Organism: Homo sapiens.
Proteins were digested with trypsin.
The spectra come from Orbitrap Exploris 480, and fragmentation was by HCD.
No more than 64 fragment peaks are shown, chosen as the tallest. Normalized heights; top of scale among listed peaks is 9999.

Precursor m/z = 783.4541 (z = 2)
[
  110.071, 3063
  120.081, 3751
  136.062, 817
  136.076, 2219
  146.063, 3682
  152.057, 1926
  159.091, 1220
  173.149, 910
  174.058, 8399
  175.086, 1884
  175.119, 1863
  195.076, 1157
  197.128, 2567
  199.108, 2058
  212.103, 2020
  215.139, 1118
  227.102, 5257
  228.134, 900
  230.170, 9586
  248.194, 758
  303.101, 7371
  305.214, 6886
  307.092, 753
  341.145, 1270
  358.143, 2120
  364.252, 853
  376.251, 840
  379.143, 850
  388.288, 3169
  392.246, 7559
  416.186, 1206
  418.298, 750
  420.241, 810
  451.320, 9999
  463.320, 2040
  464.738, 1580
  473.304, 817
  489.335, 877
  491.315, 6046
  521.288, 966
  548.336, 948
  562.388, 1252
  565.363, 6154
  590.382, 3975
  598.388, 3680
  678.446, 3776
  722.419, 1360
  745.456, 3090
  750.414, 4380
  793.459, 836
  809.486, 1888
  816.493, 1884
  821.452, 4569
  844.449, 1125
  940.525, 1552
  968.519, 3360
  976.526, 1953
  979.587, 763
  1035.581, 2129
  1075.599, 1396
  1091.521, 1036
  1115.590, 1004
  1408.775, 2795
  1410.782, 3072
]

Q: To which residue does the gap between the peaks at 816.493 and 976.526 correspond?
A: Between the peaks lies a gap of 160.033, matching cysteine (C) with carbamidomethylation, for which the residue mass is 160.031.

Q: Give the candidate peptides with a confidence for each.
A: (+304.21)-SVVC(+57.02)AFFK(+304.21) (secure, 99%)

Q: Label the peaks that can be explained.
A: y1 +K(+304.21) 451.320; y2 +F 598.388; y3 +F 745.456; y4 +A 816.493; y5 +C(+57.02) 976.526; y6 +V 1075.599; b1 +(+304.21)-S 392.246; b2 +V 491.315; b3 +V 590.382; b4 +C(+57.02) 750.414; b5 +A 821.452; b6 +F 968.519; b7 +F 1115.590; b2-18 473.304; a1 364.252; a2 463.320; a3 562.388; a4 722.419; a5 793.459; a6 940.525; internal-C(+57.02)AF 379.143; imm F 120.081; cleaved tag 305.214

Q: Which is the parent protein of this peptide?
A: Zinc finger CCCH domain-containing protein 15 (ZC3H15, Q8WU90), residues 102 to 109.